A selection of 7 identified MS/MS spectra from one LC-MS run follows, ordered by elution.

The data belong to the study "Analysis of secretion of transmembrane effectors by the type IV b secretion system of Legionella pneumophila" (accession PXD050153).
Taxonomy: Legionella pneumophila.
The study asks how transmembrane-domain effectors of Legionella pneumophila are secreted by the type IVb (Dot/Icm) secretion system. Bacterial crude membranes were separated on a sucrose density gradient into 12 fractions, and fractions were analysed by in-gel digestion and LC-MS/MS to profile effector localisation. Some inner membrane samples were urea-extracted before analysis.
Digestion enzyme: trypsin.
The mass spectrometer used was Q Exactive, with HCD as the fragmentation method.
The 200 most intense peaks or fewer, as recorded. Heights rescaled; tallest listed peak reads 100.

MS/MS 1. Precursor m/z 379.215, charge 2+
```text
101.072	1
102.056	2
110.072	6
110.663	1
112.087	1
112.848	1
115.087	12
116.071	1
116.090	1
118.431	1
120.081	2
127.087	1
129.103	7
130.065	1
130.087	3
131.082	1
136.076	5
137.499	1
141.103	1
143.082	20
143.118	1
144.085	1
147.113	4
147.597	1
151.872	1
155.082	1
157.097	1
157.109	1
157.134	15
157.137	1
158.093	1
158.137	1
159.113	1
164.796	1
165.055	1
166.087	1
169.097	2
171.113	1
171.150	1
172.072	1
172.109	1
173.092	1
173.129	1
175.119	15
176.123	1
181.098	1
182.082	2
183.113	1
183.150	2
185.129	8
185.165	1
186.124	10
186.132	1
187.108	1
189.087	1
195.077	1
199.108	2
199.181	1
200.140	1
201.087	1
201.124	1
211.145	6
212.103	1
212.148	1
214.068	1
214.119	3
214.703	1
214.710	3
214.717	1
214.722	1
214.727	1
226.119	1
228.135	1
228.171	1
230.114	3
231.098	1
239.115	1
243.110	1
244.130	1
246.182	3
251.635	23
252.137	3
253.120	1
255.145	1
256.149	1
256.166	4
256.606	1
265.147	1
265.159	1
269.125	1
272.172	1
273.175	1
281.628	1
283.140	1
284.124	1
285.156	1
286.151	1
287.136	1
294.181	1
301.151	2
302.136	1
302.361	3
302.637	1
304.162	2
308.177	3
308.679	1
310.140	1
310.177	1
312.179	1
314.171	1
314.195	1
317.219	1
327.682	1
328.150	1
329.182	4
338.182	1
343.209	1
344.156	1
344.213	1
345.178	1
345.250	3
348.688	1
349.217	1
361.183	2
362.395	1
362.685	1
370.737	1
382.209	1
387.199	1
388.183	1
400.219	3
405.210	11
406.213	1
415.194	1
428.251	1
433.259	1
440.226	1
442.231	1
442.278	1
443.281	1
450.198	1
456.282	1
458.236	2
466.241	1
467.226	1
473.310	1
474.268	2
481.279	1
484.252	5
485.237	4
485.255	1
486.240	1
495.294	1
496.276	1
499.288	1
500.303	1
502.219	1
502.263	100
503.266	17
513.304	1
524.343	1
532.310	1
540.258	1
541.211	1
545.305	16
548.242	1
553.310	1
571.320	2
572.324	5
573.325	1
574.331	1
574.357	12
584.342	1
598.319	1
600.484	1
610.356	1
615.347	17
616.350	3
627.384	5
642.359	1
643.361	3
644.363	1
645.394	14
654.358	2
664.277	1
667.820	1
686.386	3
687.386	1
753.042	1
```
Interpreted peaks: 102.056: Imm-E, 112.087: Imm-R-NH3, 115.087: a2, 116.090: a2 iso1, 143.082: b2, 144.085: b2 iso1, 157.109: y1-H2O, 157.134: int AL-CO, 158.093: y1-NH3, 158.137: int AL-CO iso1, 171.113: int PT-CO, 175.119: y1, 176.123: y1 iso1, 181.098: int PT-H2O, 183.150: int LP-CO, 185.129: int AL, 186.132: int AL iso1, 199.108: int PT, 211.145: int LP, 212.148: int LP iso1, 228.171: a3, 231.098: int TE, 251.635: y4²⁺, 252.137: y4²⁺ iso1, 256.166: b3, 286.151: y2-H2O, 287.136: y2-NH3, 304.162: y2, 308.177: y5²⁺, 308.679: y5²⁺ iso1, 310.140: int PTE-H2O, 328.150: int PTE, 387.199: y3-H2O, 388.183: y3-NH3, 405.210: y3, 406.213: y3 iso1, 484.252: y4-H2O, 485.237: y4-NH3, 485.255: y4-H2O iso1, 486.240: y4-NH3 iso1, 502.263: y4, 503.266: y4 iso1, 598.319: y5-NH3, 615.347: y5, 616.350: y5 iso1, 686.386: y6, 687.386: y6 iso1
Leading candidate: AALPTER
Estimated probability: 99%
Modified residues: none
Bond coverage: 6 of 6
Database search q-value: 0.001
Neutral mass: 756.415 Da

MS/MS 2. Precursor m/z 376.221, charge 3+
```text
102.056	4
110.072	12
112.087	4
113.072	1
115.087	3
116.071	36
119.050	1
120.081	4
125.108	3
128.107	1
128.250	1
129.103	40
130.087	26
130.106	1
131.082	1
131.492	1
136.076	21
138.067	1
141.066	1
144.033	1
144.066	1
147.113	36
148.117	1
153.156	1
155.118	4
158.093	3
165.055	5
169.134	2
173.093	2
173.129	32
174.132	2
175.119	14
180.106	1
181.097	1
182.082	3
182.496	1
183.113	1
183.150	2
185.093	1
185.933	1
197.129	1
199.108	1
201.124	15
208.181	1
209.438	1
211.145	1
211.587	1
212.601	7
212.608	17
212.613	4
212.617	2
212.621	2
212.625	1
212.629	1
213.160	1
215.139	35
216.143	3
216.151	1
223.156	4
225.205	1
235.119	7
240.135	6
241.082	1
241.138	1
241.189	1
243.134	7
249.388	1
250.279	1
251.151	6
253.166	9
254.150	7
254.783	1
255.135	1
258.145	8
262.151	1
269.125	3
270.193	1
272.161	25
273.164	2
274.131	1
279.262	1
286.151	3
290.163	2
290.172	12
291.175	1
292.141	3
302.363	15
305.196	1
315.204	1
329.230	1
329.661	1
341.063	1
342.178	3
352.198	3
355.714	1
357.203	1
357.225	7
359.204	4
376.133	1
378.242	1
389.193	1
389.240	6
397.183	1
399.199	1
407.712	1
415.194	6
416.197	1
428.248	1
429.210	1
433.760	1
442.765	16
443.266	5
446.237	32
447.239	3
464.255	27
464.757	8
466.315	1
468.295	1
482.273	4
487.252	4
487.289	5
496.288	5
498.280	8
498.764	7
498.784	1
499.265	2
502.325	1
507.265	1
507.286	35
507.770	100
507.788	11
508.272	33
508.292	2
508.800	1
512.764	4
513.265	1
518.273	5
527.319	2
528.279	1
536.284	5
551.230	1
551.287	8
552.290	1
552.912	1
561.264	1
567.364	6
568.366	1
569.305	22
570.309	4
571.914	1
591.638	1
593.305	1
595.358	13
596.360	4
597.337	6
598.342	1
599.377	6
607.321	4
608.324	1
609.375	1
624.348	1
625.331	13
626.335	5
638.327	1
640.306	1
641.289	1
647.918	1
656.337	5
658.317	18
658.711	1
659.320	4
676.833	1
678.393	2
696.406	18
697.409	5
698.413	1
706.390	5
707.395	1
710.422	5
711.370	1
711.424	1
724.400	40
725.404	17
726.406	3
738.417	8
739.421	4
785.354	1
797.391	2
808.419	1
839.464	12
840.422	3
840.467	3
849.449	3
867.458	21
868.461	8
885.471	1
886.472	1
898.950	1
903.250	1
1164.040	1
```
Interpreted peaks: 102.056: Imm-E, 112.087: Imm-R-NH3, 129.103: y1-H2O, 130.087: y1-NH3, 130.106: y1-H2O iso1, 147.113: y1, 148.117: y1 iso1, 215.139: a2, 216.143: a2 iso1, 243.134: b2, 272.161: y2-H2O, 273.164: y2-H2O iso1, 290.172: y2, 291.175: y2 iso1, 378.242: y6²⁺, 389.240: y3, 397.183: int EER-H2O, 415.194: int EER, 416.197: int EER iso1, 433.760: y7-H2O²⁺, 442.765: y7²⁺, 443.266: y7²⁺ iso1, 466.315: int RPIV, 496.288: int ERPI, 498.280: y8-H2O²⁺, 498.784: y8-H2O²⁺ iso1, 502.325: y4, 507.286: y8²⁺, 507.788: y8²⁺ iso1, 508.292: y8²⁺ iso2, 528.279: b4, 597.337: a5, 598.342: a5 iso1, 599.377: y5, 607.321: b5-H2O, 608.324: b5-H2O iso1, 625.331: b5, 626.335: b5 iso1, 710.422: a6, 711.424: a6 iso1, 738.417: b6, 739.421: b6 iso1
Leading candidate: IEERPIVE(me)K
Estimated probability: 90%
Modified residues: methylation on E8
Bond coverage: 8 of 8
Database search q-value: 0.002
Neutral mass: 1125.641 Da

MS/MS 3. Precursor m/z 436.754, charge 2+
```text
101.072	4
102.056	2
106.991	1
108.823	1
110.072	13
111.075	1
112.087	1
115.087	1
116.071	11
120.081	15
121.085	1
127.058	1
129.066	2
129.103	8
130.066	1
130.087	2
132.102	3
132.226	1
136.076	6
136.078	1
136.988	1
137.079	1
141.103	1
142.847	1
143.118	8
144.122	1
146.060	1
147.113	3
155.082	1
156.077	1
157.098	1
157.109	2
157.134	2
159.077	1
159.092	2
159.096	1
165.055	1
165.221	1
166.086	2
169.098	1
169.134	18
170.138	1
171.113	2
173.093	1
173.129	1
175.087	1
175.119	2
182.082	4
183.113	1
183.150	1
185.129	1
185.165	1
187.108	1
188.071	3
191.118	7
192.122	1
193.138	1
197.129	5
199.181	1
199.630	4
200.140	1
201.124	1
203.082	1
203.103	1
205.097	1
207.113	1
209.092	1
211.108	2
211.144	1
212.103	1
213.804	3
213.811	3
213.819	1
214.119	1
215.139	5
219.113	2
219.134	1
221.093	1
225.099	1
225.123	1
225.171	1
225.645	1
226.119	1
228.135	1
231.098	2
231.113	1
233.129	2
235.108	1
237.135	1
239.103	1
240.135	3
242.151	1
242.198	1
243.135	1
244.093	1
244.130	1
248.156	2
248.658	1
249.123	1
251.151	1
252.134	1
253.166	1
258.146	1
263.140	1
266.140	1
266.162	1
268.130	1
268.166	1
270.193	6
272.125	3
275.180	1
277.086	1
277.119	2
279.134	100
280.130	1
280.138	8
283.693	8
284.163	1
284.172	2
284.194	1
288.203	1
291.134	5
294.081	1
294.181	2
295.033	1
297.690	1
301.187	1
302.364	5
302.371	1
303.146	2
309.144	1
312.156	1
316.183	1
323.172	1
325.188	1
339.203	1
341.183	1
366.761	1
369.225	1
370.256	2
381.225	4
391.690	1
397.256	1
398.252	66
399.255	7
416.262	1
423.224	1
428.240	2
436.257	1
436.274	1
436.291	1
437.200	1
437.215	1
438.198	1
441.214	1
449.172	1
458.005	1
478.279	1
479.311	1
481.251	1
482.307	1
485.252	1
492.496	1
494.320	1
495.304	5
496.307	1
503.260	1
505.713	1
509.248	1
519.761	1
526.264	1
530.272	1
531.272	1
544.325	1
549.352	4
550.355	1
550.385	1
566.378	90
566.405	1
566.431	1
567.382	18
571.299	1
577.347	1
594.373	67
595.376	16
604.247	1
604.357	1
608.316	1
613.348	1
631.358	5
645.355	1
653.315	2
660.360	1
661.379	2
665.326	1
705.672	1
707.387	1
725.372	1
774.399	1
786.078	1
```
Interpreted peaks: 101.072: Imm-Q, 112.087: Imm-R-NH3, 136.076: Imm-Y, 137.079: Imm-Y iso1, 169.134: int PV-CO, 170.138: int PV-CO iso1, 182.082: y1, 197.129: int PV, 226.119: int QP, 242.151: int LQ, 242.198: a2, 248.156: b4²⁺, 248.658: b4²⁺ iso1, 253.166: b2-NH3, 270.193: b2, 279.134: y2, 280.138: y2 iso1, 294.181: int PVP, 297.690: b5²⁺, 325.188: int QPV, 339.203: int LQP, 370.256: a3, 381.225: b3-NH3, 398.252: b3, 399.255: b3 iso1, 428.240: prec-NH3²⁺, 478.279: b4-NH3, 495.304: b4, 496.307: b4 iso1, 566.378: a5, 567.382: a5 iso1, 577.347: b5-NH3, 594.373: b5, 595.376: b5 iso1
Leading candidate: RLQPVPY
Estimated probability: 95%
Modified residues: none
Bond coverage: 5 of 6
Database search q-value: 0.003
Neutral mass: 871.493 Da

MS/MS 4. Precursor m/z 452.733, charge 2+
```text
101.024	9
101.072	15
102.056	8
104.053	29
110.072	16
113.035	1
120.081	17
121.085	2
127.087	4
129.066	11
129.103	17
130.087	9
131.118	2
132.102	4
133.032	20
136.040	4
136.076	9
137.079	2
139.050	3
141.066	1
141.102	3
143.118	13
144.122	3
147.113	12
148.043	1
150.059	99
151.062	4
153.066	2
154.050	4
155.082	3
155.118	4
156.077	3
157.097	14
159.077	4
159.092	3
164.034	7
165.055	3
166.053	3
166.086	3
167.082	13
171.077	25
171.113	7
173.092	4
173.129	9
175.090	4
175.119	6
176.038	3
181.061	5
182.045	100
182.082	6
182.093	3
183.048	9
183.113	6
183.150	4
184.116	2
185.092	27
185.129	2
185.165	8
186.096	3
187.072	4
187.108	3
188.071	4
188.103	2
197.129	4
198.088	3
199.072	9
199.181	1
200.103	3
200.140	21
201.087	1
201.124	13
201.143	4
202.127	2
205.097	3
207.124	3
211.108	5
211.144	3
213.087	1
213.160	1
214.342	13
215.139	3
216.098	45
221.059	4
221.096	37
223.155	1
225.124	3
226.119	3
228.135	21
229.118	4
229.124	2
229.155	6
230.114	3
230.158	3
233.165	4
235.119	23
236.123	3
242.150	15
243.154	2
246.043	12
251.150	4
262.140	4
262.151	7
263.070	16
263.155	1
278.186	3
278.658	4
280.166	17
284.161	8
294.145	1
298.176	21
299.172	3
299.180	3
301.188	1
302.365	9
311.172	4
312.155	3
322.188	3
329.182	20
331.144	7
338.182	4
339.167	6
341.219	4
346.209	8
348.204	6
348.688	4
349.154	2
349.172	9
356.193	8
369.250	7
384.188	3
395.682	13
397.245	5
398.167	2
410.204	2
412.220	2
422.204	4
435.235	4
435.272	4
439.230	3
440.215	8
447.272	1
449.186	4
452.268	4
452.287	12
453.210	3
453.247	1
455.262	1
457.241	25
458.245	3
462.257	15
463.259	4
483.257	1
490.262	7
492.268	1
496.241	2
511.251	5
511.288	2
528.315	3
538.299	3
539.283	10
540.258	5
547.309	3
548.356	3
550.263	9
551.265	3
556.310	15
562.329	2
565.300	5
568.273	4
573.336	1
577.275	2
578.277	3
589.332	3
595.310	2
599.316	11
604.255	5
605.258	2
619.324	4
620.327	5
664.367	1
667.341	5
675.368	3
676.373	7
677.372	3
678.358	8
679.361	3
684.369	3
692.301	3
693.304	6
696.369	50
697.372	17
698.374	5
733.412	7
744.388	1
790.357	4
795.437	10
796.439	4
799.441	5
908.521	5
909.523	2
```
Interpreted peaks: 101.072: Imm-Q, 104.053: Imm-M, 150.059: y1, 151.062: y1 iso1, 188.103: a2, 198.088: b2-H2O, 199.072: b2-NH3, 216.098: b2, 221.096: y2, 299.172: int VQA, 301.188: a3, 311.172: b3-H2O, 312.155: b3-NH3, 329.182: b3, 331.144: y3-H2O, 341.219: int IQV, 349.154: y3, 356.193: int NIQ, 439.230: b4-H2O, 440.215: b4-NH3, 455.262: int NIQV, 457.241: b4, 458.245: b4 iso1, 528.315: a5, 538.299: b5-H2O, 539.283: b5-NH3, 556.310: b5, 667.341: b6-NH3, 684.369: b6
Leading candidate: TNIQVQAM
Estimated probability: 99%
Modified residues: none
Bond coverage: 6 of 7
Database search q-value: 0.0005
Species: Legionella pneumophila
Neutral mass: 903.451 Da

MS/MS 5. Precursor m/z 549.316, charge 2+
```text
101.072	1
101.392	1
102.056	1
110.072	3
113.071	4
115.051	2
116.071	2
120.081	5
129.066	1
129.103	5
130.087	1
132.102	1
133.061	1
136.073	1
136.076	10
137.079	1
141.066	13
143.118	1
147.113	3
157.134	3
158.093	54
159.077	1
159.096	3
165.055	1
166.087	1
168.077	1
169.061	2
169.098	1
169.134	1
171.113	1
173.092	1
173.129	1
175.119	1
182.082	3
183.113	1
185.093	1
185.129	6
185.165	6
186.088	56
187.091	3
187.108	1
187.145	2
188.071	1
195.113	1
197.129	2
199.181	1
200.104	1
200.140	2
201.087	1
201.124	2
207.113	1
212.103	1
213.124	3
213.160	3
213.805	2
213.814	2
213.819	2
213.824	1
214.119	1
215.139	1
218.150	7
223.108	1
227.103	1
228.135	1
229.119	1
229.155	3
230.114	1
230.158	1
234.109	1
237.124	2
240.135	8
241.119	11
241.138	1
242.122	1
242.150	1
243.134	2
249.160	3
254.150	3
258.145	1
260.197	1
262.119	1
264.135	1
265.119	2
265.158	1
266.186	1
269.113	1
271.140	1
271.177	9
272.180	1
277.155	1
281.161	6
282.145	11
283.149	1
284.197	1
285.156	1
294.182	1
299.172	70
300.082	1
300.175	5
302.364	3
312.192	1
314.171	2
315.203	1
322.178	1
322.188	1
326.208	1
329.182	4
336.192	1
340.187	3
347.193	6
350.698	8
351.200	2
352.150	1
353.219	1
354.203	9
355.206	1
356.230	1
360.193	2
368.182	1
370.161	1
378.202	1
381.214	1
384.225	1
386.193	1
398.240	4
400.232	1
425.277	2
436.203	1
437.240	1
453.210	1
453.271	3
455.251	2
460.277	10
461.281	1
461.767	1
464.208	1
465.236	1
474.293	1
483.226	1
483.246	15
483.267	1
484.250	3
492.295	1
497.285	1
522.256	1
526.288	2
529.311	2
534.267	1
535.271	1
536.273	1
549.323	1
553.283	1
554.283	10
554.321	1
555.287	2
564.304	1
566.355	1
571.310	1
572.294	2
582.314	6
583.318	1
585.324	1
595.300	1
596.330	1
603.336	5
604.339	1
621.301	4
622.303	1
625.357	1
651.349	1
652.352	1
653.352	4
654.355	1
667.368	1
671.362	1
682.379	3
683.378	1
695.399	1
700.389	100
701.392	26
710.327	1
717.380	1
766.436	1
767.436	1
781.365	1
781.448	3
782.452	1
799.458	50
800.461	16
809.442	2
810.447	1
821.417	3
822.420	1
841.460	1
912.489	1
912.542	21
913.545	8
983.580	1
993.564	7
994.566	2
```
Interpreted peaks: 102.056: Imm-E, 129.103: y1-H2O, 130.087: y1-NH3, 147.113: y1, 157.134: int AI-CO, 158.093: a2, 159.096: a2 iso1, 168.077: b2-H2O, 169.061: b2-NH3, 169.134: int VP-CO, 173.092: int EA-CO, 185.129: int AI, 185.165: int IV-CO, 186.088: b2, 187.091: b2 iso1, 197.129: int VP, 200.140: y2-H2O, 201.087: int EA, 201.124: y2-NH3, 213.124: int PE(me)-CO, 213.160: int IV, 215.139: int LE-CO, 218.150: y2, 223.108: int PE(me)-H2O, 241.119: int PE(me), 242.122: int PE(me) iso1, 243.134: int LE, 271.177: a3, 272.180: a3 iso1, 281.161: b3-H2O, 282.145: b3-NH3, 283.149: b3-NH3 iso1, 284.197: int AIV, 299.172: b3, 300.175: b3 iso1, 314.171: int LEA, 322.178: int VPE(me)-H2O, 329.182: y3-H2O, 336.192: int PE(me)L-H2O, 340.187: int VPE(me), 347.193: y3, 350.698: y6²⁺, 351.200: y6²⁺ iso1, 354.203: int PE(me)L, 355.206: int PE(me)L iso1, 368.182: int E(me)LE-H2O, 381.214: b4-NH3, 386.193: int E(me)LE, 398.240: b4, 400.232: y7²⁺, 453.271: int IVPE(me), 460.277: y4, 461.281: y4 iso1, 483.246: int PE(me)LE, 484.250: int PE(me)LE iso1, 492.295: y9²⁺, 554.283: int PE(me)LEA, 555.287: int PE(me)LEA iso1, 585.324: y5-H2O, 603.336: y5, 604.339: y5 iso1, 682.379: y6-H2O, 683.378: y6-H2O iso1, 700.389: y6, 701.392: y6 iso1, 781.448: y7-H2O, 782.452: y7-H2O iso1, 799.458: y7, 800.461: y7 iso1, 912.542: y8, 913.545: y8 iso1, 983.580: y9
Leading candidate: NAIVPE(me)LEAK
Estimated probability: 90%
Modified residues: methylation on E6
Bond coverage: 9 of 9
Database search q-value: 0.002
Neutral mass: 1096.617 Da

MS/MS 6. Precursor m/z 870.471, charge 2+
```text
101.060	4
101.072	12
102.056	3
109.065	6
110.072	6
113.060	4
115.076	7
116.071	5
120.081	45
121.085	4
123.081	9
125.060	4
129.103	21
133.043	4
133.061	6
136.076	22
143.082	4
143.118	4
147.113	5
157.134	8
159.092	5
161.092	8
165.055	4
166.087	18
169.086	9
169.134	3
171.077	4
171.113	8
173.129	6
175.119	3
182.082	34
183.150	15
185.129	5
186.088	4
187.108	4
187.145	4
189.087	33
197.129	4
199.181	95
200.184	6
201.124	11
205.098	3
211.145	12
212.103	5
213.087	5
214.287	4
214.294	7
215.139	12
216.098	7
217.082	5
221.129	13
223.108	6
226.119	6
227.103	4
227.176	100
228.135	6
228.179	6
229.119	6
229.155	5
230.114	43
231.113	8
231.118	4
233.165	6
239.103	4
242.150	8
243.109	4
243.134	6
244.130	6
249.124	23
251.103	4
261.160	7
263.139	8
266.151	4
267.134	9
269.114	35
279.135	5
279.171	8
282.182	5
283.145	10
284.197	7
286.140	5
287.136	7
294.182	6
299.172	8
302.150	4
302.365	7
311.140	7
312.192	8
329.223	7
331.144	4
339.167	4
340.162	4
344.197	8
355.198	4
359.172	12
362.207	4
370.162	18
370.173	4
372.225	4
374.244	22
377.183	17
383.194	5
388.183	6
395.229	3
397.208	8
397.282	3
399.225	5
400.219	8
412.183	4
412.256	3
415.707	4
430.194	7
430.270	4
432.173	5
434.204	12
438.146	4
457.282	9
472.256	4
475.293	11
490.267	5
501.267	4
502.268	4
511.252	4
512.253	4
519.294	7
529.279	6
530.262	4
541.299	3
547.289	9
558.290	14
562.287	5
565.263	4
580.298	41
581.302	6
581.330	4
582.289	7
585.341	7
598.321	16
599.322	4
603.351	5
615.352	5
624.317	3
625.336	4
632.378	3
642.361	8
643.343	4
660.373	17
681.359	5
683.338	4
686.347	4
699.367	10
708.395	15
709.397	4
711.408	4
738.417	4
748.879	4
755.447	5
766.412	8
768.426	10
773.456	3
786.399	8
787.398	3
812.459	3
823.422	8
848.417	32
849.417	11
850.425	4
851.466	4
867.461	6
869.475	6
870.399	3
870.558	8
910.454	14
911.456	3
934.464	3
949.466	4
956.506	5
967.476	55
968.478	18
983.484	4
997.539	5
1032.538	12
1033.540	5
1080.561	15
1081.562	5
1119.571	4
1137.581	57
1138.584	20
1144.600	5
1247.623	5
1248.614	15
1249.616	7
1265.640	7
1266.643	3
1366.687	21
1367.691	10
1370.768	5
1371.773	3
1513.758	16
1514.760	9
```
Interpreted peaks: 101.072: Imm-Q, 120.081: Imm-F, 121.085: Imm-F iso1, 136.076: Imm-Y, 143.118: int GL-CO, 161.092: int TS-CO, 171.077: int TS-H2O, 171.113: int GL, 182.082: y1, 183.150: int PI-CO, 186.088: int QG, 187.145: int IT-CO, 189.087: int TS, 197.129: int IT-H2O, 199.181: a2, 200.184: a2 iso1, 211.145: int PI, 212.103: int TQ-H2O, 215.139: int IT, 221.129: int FT-CO, 227.176: b2, 228.135: int GLG, 228.179: b2 iso1, 230.114: int TQ, 231.113: int FT-H2O, 231.118: int TQ iso1, 233.165: int IF-CO, 244.130: int DK, 249.124: int FT, 251.103: y2-H2O, 261.160: int IF, 269.114: y2, 287.136: int TQG, 294.182: int PIT-H2O, 299.172: int QGL, 312.192: int PIT, 344.197: int IFT-H2O, 359.172: int FTQ-H2O, 362.207: int IFT, 370.162: y3, 374.244: b3, 377.183: int FTQ, 388.183: int GSDK, 399.225: int PITS, 400.219: int TQGL, 434.204: int FTQG, 457.282: b4-H2O, 475.293: b4, 490.267: int IFTQ, 562.287: y5-H2O, 580.298: y5, 581.302: y5 iso1, 585.341: b5-H2O, 603.351: b5, 624.317: y12-H2O²⁺, 632.378: a6, 642.361: b6-H2O, 643.343: b6-NH3, 660.373: b6, 708.395: y6, 709.397: y6 iso1, 755.447: b7-H2O, 773.456: b7, 823.422: y7, 910.454: y8, 911.456: y8 iso1, 949.466: y9-H2O, 967.476: y9, 968.478: y9 iso1, 1032.538: b10, 1033.540: b10 iso1, 1080.561: y10, 1081.562: y10 iso1, 1119.571: y11-H2O, 1137.581: y11, 1138.584: y11 iso1, 1247.623: y12-H2O, 1248.614: y12-NH3, 1249.616: y12-NH3 iso1, 1265.640: y12, 1266.643: y12 iso1, 1366.687: y13, 1367.691: y13 iso1, 1370.768: b13, 1371.773: b13 iso1, 1513.758: y14, 1514.760: y14 iso1
Leading candidate: IIFTQGLGSDKPITSY
Estimated probability: 99%
Modified residues: none
Bond coverage: 13 of 15
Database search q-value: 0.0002
Neutral mass: 1738.927 Da

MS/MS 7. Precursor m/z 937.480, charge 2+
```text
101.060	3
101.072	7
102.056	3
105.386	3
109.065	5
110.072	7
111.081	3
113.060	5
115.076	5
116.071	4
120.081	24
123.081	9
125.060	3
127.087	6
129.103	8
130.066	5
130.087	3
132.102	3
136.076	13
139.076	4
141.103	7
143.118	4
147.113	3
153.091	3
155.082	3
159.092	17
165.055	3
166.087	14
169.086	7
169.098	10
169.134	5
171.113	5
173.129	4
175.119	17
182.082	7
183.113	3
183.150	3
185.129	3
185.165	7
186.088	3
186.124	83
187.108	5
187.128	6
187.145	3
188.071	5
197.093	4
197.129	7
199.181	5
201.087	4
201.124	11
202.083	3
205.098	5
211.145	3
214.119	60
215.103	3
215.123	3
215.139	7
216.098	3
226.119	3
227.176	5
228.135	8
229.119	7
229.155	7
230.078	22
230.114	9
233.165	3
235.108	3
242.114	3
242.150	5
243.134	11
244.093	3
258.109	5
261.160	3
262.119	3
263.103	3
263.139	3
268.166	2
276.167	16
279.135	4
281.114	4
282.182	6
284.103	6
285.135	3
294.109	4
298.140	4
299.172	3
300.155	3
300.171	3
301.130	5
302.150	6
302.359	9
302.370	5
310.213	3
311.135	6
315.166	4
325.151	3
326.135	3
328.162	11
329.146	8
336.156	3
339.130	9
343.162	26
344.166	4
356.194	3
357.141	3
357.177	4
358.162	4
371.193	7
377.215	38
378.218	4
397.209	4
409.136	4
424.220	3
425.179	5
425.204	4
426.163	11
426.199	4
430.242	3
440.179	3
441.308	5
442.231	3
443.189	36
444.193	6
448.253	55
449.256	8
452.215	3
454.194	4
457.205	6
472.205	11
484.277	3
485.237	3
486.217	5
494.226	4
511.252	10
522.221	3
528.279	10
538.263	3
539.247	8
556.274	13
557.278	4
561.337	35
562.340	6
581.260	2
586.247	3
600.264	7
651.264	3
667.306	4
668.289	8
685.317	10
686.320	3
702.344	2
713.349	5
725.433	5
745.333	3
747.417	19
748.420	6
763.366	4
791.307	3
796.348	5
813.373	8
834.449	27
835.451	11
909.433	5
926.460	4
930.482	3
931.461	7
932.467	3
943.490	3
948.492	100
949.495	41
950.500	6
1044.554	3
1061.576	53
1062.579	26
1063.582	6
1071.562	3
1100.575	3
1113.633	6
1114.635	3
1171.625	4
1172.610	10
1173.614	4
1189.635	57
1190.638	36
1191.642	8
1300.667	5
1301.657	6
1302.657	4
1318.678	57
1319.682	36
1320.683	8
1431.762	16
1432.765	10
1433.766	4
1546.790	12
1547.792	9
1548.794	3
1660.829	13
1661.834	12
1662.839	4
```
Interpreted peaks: 101.072: Imm-Q, 102.056: Imm-E, 159.092: Imm-W, 175.119: y1, 185.129: int LA, 186.124: a2, 187.128: a2 iso1, 197.093: b2-NH3, 201.124: int DL-CO, 202.083: int NS, 214.119: b2, 215.123: b2 iso1, 215.139: int LE-CO, 228.135: int IN, 229.119: int DL, 230.078: int ND, 230.114: int EQ-CO, 242.150: int QI, 243.134: int LE, 258.109: int EQ, 276.167: y2, 300.171: a3, 311.135: b3-NH3, 315.166: int INS, 328.162: b3, 329.146: int VND, 343.162: int NDL, 344.166: int NDL iso1, 356.194: int QIN, 358.162: int DLE, 371.193: int LEQ, 377.215: y3, 378.218: y3 iso1, 425.179: b4-H2O, 426.163: b4-NH3, 430.242: y4-H2O, 442.231: int VNDL, 443.189: b4, 444.193: b4 iso1, 448.253: y4, 449.256: y4 iso1, 472.205: int NDLE, 484.277: int LEQI, 485.237: int EQIN, 486.217: int DLEQ, 528.279: a5, 538.263: b5-H2O, 539.247: b5-NH3, 556.274: b5, 557.278: b5 iso1, 561.337: y5, 562.340: y5 iso1, 667.306: b6-H2O, 668.289: b6-NH3, 685.317: b6, 686.320: b6 iso1, 747.417: y6, 748.420: y6 iso1, 796.348: b7-NH3, 813.373: b7, 834.449: y7, 835.451: y7 iso1, 909.433: b8-NH3, 926.460: b8, 930.482: y8-H2O, 931.461: y8-NH3, 932.467: y8-NH3 iso1, 948.492: y8, 949.495: y8 iso1, 950.500: y8 iso2, 1044.554: y9-NH3, 1061.576: y9, 1062.579: y9 iso1, 1063.582: y9 iso2, 1171.625: y10-H2O, 1172.610: y10-NH3, 1173.614: y10-NH3 iso1, 1189.635: y10, 1190.638: y10 iso1, 1191.642: y10 iso2, 1300.667: y11-H2O, 1301.657: y11-NH3, 1302.657: y11-NH3 iso1, 1318.678: y11, 1319.682: y11 iso1, 1320.683: y11 iso2, 1431.762: y12, 1432.765: y12 iso1, 1433.766: y12 iso2, 1546.790: y13, 1547.792: y13 iso1, 1548.794: y13 iso2, 1660.829: y14, 1661.834: y14 iso1, 1662.839: y14 iso2
Leading candidate: NVNDLEQINSWLATTR
Estimated probability: 99%
Modified residues: none
Bond coverage: 14 of 15
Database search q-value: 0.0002
Neutral mass: 1872.945 Da